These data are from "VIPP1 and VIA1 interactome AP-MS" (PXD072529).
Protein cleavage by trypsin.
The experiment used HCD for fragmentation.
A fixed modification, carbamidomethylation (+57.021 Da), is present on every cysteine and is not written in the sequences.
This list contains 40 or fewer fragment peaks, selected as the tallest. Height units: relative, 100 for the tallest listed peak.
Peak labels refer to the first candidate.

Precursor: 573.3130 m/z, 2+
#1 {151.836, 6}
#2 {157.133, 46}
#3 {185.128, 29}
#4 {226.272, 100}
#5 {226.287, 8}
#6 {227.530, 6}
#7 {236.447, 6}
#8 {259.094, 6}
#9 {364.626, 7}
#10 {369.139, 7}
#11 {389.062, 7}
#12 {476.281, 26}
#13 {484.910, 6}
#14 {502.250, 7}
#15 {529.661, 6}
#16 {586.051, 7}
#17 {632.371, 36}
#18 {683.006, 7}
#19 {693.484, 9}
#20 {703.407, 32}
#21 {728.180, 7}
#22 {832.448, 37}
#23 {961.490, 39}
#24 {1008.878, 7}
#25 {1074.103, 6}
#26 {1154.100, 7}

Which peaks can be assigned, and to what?
| m/z | ion |
|---|---|
| 476.281 | y4 |
| 632.371 | y6 +GV |
| 703.407 | y7 +A |
| 832.448 | y8 +E |
| 961.490 | y9 +E |
| 185.128 | b2 +AL |
| 157.133 | a2 |
| 259.094 | EE internal |

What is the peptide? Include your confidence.
ALEEAGVTVTR (confidence 0.99)

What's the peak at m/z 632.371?
The m/z 632.371 peak is y6, meaning the last 6 residues (GVTVTR), charge 1+.

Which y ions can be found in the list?
y4, y6, y7, y8 and y9.

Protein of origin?
Succinate--CoA ligase [ADP-forming] subunit alpha, mitochondrial (CHLRE_03g193850v5, A8IWJ8, Chlamydomonas reinhardtii), residues 300 to 310.

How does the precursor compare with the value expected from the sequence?
Calculation gives m/z 573.3117, hence an error of +2.3 ppm.